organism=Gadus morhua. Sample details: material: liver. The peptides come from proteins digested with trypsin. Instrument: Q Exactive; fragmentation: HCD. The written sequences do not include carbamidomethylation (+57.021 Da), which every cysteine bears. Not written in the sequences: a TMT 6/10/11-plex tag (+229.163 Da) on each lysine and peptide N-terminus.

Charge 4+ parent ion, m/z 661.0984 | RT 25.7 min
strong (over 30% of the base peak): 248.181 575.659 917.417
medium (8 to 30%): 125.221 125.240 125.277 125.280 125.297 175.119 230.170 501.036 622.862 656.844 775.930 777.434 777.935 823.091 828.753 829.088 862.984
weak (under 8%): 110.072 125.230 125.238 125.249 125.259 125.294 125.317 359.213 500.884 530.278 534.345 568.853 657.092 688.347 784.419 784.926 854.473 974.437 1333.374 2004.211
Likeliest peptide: unidentified
Neutral mass: 2640.364 Da